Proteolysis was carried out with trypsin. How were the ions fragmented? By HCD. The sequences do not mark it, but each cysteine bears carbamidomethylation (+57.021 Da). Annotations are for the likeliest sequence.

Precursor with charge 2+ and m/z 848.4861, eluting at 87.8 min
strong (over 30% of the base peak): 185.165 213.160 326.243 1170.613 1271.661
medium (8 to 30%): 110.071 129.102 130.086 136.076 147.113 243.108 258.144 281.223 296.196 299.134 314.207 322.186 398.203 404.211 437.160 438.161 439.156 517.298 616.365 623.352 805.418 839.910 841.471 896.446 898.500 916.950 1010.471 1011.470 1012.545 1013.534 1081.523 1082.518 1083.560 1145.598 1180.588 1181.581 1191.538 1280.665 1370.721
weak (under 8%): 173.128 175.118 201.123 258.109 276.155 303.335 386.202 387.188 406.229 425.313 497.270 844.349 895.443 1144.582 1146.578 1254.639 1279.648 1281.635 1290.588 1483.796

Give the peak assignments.
213.160 is b2; 185.165 is a2; 1271.661 is y12; 326.243 is b3; 1170.613 is y11; 1012.545 is y9; 898.500 is y8; 1083.560 is y10; 517.298 is y4; 1370.721 is y13; 404.211 is y3; 841.471 is y7; 129.102 is y1-H2O; 314.207 is int IVT; 147.113 is y1; 243.108 is int ANG; 258.144 is y2-H2O; 616.365 is y5; 296.196 is int IVT-H2O; 130.086 is y1-NH3; 387.188 is y3-NH3; 1483.796 is y14; 173.128 is int VT-CO; 201.123 is int VT; 1254.639 is y12-NH3; 386.202 is y3-H2O; 258.109 is int QE; 276.155 is y2; 425.313 is b4

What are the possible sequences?
1) LVIVTSANGPQVLQEK, probability 99%